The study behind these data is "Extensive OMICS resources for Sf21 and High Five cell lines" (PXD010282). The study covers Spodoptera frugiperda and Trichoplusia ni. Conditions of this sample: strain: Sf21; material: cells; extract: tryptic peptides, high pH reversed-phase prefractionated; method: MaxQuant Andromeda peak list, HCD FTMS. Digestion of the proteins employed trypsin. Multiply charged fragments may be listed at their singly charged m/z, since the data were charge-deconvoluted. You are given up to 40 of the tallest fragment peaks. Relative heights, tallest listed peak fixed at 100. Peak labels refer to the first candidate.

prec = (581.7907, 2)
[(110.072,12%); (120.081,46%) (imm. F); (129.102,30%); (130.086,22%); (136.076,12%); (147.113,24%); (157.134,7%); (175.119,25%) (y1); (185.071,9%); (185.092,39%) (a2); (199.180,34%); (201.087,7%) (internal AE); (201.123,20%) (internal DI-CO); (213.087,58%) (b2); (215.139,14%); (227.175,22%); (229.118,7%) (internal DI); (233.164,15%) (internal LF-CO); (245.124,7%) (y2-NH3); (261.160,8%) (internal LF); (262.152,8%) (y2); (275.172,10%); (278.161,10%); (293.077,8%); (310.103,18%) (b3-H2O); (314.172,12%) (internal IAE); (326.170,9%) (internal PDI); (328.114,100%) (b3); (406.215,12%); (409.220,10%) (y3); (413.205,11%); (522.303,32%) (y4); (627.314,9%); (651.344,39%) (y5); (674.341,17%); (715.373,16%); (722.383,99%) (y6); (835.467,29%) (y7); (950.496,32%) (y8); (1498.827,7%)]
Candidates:
1. DPDIAELFSR (near certain)
Mass error: +0.2 ppm; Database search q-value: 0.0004; Residues whose order the peaks leave open: D1-P2